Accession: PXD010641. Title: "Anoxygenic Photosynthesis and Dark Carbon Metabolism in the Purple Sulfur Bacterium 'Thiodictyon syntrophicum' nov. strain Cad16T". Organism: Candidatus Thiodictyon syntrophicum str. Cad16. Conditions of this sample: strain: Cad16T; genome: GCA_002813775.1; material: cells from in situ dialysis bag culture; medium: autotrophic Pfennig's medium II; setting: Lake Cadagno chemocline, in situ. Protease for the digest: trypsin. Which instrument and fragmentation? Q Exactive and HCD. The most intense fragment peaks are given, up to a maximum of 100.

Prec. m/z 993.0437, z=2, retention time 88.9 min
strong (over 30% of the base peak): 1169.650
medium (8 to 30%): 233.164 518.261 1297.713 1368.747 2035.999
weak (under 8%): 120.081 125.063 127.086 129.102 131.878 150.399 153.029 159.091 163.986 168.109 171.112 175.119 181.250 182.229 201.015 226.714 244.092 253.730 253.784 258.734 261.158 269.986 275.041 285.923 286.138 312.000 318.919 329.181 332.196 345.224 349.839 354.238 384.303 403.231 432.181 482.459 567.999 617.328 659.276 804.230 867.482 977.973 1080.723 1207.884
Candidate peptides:
- FLAADVAQPTEAAIIEGIR: 99%
Molecular formula: C89H145N23O28 | Bonds covered: 9 of 18 | Protein match: Sugar ABC transporter substrate-binding protein (THSYN_02195, A0A2K8U2Y4) | Residues: 168-186 | Neutral mass: 1984.073 Da
Assignments: 1169.650 y11, 1368.747 y13, 1297.713 y12, 233.164 a2, 518.261 b5, 617.328 b6, 175.119 y1, 332.196 b3, 345.224 y3, 261.158 b2, 120.081 immonium F, 403.231 b4, 171.112 VA internal, 286.138 ADV internal